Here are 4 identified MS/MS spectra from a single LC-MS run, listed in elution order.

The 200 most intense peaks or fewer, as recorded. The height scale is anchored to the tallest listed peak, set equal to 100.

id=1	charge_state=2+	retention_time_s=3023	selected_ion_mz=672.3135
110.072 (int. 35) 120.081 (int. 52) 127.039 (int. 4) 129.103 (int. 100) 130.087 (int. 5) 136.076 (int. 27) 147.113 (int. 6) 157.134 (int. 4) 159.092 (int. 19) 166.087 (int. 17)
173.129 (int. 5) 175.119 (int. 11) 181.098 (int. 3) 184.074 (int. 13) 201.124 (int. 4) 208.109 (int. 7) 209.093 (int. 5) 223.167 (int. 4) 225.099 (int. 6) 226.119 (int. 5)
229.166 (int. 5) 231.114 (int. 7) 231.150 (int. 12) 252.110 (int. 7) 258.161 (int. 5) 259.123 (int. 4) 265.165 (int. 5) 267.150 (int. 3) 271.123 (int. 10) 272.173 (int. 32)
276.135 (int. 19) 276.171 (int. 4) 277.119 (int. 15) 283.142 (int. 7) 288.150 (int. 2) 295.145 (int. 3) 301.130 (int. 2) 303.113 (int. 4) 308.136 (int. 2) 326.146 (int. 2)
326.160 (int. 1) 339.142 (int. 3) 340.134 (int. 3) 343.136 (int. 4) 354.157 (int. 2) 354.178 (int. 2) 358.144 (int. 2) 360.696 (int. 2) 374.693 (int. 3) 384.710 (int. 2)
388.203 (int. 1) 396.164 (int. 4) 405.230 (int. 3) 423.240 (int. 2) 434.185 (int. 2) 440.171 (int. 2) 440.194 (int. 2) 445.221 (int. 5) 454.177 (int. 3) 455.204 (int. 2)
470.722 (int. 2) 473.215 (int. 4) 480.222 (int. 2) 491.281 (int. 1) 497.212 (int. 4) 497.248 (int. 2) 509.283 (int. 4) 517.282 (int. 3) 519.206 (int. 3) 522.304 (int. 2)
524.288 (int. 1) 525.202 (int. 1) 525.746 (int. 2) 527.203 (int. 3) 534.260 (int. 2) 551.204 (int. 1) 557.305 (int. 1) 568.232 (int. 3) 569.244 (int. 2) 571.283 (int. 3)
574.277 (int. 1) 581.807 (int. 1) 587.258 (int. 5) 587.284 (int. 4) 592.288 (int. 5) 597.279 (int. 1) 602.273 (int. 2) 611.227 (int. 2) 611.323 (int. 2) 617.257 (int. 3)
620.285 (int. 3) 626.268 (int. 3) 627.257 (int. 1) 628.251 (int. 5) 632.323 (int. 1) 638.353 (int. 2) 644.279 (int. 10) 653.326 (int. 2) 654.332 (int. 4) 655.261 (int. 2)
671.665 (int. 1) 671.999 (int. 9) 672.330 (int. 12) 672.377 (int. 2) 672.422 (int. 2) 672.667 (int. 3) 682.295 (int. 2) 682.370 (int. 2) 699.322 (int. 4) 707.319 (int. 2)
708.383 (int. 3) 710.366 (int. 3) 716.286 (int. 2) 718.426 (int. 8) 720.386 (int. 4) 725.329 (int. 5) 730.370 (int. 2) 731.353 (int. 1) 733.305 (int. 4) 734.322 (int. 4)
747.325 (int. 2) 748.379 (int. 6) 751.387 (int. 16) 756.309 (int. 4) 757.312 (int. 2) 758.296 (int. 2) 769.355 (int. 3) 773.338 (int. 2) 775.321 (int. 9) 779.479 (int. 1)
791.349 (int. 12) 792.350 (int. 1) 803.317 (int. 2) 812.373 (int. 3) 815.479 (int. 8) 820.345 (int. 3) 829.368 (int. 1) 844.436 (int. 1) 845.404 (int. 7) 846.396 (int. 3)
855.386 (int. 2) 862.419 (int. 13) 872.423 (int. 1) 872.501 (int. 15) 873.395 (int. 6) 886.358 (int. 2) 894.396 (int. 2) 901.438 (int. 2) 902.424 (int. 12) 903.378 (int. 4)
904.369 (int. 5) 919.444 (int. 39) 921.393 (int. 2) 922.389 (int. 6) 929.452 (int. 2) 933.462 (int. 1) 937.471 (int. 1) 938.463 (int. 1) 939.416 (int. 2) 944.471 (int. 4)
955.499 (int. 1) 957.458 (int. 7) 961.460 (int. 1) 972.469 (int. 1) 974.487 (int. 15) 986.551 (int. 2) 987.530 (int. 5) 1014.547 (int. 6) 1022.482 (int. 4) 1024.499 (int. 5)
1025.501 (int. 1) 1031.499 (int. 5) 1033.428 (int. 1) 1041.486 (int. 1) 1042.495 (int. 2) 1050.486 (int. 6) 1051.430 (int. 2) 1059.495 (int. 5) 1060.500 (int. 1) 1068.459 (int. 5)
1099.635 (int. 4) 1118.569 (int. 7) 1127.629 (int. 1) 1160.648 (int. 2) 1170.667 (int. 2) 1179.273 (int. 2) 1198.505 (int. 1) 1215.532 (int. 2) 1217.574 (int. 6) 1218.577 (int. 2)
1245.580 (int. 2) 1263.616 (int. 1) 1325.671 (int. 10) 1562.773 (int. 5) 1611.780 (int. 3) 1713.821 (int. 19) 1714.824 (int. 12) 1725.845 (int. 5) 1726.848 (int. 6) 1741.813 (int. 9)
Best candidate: KFFTSHNGMQF
Match probability: 99%
Interpreted peaks:
immonium H 110.072
immonium F 120.081
y_1 166.087
b_2-H2O 258.161
y_2-H2O 276.135
b_2 276.171
y_2-NH3 277.119
int(NGM) 303.113
int(TSH-H2O) 308.136
int(TSH) 326.146
int(SHN) 339.142
b_6²⁺ 374.693
int(SHNG) 396.164
b_3-H2O 405.230
b_3 423.240
int(HNGM) 440.171
int(FTSH) 473.215
b_4 524.288
b_9²⁺ 525.746
b_5 611.323
y_6-NH3 716.286
a_6 720.386
b_6-H2O 730.370
b_6-NH3 731.353
y_6 733.305
b_6 748.379
y_7-NH3 803.317
y_7 820.345
b_7-NH3 845.404
b_7 862.419
b_8-H2O 901.438
b_8-NH3 902.424
y_8-H2O 903.378
y_8-NH3 904.369
b_8 919.444
y_8 921.393
b_9 1050.486
y_9-NH3 1051.430
y_9 1068.459
y_10-NH3 1198.505
y_10 1215.532

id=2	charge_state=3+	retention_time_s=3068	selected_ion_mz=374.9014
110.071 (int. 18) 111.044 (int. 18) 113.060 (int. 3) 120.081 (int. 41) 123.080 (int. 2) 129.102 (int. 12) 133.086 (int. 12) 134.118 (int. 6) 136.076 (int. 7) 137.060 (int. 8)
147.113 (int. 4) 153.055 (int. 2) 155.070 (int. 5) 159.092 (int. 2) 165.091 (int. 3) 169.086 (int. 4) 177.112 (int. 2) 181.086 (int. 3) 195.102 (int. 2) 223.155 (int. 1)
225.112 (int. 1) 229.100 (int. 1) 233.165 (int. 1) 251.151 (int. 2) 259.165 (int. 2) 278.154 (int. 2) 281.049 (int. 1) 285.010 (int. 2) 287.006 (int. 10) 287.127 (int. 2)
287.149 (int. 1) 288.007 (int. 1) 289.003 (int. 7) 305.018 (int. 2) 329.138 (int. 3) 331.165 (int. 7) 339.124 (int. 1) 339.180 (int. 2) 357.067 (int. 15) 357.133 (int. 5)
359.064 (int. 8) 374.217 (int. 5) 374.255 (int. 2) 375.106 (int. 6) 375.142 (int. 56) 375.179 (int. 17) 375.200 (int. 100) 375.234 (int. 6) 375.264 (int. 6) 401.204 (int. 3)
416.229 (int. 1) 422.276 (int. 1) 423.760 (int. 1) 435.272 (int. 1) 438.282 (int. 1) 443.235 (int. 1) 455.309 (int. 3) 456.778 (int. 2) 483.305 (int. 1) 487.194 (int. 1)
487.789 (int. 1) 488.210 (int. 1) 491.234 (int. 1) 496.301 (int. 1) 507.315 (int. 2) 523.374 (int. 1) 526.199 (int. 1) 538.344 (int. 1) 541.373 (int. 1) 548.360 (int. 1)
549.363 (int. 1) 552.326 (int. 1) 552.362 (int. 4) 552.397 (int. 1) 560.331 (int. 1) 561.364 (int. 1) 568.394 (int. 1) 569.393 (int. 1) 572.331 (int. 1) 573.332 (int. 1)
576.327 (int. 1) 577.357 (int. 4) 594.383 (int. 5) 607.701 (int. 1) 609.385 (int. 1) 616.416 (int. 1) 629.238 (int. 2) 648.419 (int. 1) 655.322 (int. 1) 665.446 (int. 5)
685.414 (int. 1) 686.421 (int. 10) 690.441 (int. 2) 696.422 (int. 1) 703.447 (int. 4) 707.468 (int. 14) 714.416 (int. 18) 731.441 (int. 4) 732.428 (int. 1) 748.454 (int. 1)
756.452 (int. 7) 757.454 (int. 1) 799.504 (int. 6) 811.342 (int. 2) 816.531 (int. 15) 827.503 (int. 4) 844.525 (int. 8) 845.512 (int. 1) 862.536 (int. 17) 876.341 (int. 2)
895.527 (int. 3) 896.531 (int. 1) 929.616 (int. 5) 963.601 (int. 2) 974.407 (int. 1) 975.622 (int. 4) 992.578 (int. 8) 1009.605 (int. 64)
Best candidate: IPRALRHLF
Match probability: 99%
Interpreted peaks:
immonium H 110.071
immonium F 120.081
y_4-NH3²⁺ 278.154
y_3 416.229
b_4 438.282
y_7²⁺ 456.778
y_4 572.331
y_4 iso1 573.332
int(PRALR) 594.383
y_5 685.414
b_6-NH3 690.441
b_6 707.468
int(PRALRH) 731.441
y_6 756.452
y_6 iso1 757.454
a_7 816.531
b_7-NH3 827.503
b_7 844.525
y_7-NH3 895.527
y_7-NH3 iso1 896.531
y_8-NH3 992.578
y_8 1009.605

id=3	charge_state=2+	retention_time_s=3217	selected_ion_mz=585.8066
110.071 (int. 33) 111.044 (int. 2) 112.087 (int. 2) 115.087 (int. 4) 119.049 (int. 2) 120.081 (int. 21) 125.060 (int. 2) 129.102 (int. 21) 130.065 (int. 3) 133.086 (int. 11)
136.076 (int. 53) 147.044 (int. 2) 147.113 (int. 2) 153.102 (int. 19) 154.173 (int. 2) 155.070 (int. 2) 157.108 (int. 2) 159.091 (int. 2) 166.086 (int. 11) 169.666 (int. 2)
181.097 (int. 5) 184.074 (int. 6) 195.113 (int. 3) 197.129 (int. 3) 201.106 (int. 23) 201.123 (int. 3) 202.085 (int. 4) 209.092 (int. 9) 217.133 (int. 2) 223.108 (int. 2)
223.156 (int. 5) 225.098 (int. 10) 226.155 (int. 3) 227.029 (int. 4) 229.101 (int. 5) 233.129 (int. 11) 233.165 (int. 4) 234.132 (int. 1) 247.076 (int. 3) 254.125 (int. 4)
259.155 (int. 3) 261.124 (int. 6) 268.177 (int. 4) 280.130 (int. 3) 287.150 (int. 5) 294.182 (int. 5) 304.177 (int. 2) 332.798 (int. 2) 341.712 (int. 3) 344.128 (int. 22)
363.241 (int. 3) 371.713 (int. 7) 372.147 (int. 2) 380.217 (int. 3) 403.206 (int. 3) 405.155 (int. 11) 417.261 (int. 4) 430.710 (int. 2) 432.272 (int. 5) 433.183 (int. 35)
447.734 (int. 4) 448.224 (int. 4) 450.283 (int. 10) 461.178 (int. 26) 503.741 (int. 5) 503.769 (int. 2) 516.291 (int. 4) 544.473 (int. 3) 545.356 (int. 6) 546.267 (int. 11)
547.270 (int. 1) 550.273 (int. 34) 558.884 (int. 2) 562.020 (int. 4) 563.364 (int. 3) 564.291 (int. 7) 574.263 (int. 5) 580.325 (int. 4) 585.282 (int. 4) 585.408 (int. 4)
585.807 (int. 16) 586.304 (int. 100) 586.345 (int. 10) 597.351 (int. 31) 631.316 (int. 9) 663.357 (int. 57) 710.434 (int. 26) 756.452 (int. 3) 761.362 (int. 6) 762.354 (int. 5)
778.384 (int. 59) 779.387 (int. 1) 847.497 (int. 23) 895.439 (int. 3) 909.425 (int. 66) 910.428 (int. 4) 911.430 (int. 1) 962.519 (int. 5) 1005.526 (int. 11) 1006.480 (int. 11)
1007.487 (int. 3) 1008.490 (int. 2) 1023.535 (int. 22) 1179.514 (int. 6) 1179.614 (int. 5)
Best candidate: (-17.03)-QPDHLFRKF
Match probability: 99%
Interpreted peaks:
immonium H 110.071
immonium R-NH3 112.087
immonium F 120.081
y_1 166.086
a_2 181.097
b_2 209.092
y_2 294.182
int(LFR) 417.261
b_7-NH3²⁺ 430.710
y_3-H2O 432.272
a_4 433.183
y_3 450.283
b_4 461.178
int(LFRK) 545.356
a_5 546.267
a_5 iso1 547.270
b_5 574.263
y_4-NH3 580.325
prec²⁺ 585.807
y_4 597.351
y_5 710.434
y_6 847.497
y_7 962.519
b_8 1005.526
Looks chimeric with: YPMDLGGRNF/2 at m/z 585.27, with b_2 261.124, y_2 280.130, y_5 550.273, y_6 663.357, y_7 778.384, y_8 909.425, y_9 1006.480

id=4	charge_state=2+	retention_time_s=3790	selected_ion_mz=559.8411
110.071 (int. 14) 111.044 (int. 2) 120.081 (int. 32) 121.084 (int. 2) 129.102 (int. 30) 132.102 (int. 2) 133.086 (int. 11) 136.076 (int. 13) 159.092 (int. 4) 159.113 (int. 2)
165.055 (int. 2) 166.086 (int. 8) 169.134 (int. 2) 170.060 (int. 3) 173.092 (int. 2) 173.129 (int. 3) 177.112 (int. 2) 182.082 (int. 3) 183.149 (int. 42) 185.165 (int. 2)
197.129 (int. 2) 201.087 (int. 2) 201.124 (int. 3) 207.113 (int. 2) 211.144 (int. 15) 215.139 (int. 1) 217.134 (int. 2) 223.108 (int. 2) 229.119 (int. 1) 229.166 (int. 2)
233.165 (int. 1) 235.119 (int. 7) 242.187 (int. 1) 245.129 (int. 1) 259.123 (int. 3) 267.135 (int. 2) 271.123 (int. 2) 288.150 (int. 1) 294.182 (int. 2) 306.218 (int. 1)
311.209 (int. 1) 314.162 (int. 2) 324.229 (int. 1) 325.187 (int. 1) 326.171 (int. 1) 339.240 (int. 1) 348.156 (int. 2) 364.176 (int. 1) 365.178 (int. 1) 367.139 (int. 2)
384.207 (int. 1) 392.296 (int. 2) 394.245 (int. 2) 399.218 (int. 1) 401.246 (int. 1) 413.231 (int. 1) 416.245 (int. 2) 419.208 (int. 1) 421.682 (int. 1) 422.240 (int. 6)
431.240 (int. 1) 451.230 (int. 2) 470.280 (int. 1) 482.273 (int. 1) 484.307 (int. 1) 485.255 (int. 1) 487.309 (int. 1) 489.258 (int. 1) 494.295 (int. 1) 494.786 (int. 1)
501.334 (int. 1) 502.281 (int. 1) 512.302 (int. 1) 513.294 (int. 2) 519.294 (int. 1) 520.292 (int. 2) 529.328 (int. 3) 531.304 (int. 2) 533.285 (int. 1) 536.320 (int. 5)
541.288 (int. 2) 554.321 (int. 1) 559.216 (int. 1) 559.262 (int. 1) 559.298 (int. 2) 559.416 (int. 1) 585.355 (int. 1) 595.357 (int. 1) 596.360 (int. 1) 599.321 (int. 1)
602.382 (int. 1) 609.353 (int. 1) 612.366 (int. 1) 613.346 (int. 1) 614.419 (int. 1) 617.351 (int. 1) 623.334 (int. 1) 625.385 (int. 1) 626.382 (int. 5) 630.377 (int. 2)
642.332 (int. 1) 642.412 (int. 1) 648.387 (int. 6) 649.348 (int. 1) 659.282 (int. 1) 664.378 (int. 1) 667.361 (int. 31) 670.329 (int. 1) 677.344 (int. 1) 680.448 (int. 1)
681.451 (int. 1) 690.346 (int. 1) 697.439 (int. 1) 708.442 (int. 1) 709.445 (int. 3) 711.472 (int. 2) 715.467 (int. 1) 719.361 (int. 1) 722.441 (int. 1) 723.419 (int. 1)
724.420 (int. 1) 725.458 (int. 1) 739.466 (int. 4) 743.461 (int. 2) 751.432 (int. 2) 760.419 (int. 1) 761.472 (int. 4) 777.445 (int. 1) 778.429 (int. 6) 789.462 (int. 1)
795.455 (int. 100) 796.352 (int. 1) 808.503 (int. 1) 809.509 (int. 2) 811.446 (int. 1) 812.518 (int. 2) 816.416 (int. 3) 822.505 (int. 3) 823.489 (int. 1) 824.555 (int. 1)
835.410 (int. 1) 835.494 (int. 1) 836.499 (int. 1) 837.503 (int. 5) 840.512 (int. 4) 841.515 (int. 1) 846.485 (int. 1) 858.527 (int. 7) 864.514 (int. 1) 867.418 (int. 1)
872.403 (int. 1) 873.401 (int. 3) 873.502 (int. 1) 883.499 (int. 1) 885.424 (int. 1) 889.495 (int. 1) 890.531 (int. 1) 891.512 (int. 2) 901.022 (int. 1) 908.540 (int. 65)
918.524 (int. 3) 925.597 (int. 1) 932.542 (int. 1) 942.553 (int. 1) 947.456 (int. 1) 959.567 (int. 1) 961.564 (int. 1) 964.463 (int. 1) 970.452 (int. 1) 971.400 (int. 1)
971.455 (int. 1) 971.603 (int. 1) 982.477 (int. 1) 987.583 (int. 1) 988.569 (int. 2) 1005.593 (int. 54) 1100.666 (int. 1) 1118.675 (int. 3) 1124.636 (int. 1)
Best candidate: LPIKMRITF
Match probability: 99%
Interpreted peaks:
immonium F 120.081
immonium F iso1 121.084
y_1 166.086
a_2 183.149
int(IT-H2O) 197.129
b_2 211.144
int(IT) 215.139
int(IK) 242.187
y_2 267.135
int(MR) 288.150
b_3-H2O 306.218
b_3 324.229
int(PIK) 339.240
int(KMR) 416.245
int(PIKM) 470.280
y_8-H2O²⁺ 494.295
y_8-NH3²⁺ 494.786
int(MRIT) 502.281
y_4-NH3 519.294
int(IKMR) 529.328
y_4 536.320
int(PIKMR) 626.382
y_5-H2O 649.348
y_5 667.361
a_6 711.472
b_6-NH3 722.441
b_6 739.466
y_6-H2O 777.445
y_6-NH3 778.429
y_6 795.455
y_7-H2O 890.531
y_7-NH3 891.512
y_7 908.540
y_8-H2O 987.583
y_8-NH3 988.569
y_8 1005.593
prec 1118.675

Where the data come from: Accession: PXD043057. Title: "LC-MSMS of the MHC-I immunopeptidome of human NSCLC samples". The sample was obtained from Homo sapiens. Sample conditions: material: lung tumor tissue; clinical group: non-small cell lung carcinoma; extract: MHC class I immunoprecipitation (W6/32), eluted peptides. Was there a digestion step? No, the peptides were measured without protease treatment. Analysis was carried out on orbitrap.